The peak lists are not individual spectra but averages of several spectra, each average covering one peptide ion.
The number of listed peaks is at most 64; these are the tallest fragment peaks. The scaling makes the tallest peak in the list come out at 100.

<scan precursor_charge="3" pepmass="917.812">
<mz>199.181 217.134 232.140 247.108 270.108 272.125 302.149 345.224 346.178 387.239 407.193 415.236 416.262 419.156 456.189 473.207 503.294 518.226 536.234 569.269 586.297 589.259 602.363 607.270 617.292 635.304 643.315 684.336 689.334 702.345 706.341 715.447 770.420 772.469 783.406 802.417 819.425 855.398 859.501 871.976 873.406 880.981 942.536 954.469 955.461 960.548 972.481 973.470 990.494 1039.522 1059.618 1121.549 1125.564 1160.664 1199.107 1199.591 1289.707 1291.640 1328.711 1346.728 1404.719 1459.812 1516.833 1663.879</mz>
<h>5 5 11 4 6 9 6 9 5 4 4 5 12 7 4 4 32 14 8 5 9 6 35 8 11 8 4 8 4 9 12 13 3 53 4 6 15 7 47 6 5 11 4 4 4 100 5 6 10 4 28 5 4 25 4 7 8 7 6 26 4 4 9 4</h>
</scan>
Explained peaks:
* 232.140 = y2 +GR
* 345.224 = y3 +L
* 416.262 = y4 +A
* 503.294 = y5 +S
* 602.363 = y6 +V
* 715.447 = y7 +I
* 772.469 = y8 +G
* 859.501 = y9 +S
* 960.548 = y10 +T
* 1059.618 = y11 +V
* 1160.664 = y12 +T
* 1289.707 = y13 +E
* 1346.728 = y14 +G
* 1459.812 = y15 +L
* 1516.833 = y16 +G
* 880.981 = y18++ +PF
* 272.125 = b3 +VGD
* 536.234 = b5 +YT
* 635.304 = b6 +V
* 706.341 = b7 +A
* 819.425 = b8 +I
* 942.536 = y10-H2O
* 1328.711 = y14-H2O
* 871.976 = y18-H2O++
* 518.226 = b5-H2O
* 617.292 = b6-H2O
* 973.470 = b10-H2O
* 270.108 = GN(+0.98)P internal
* 302.149 = PFG internal
* 415.236 = PFGL internal
Proposed peptide: VGDYTVAIGN(+0.98)PFGLGETVTSGIVSALGR [99%]
PTMs: deamidation on N10; Formula: C122H195N31O41; Calculated mass: 2750.4127 Da; Matched intensity: 75%; Bond coverage: 21 of 27; Protein match: Periplasmic serine endoprotease DegP (degP, P0C0V0); Residues: 186-213; Protein's organism: Escherichia coli; Stretches of unproven order: V1-D3, Y4-T5, G9-N10, P11-F12, G27-R28

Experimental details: The sample material stems from Escherichia coli. Fragmentation used: HCD.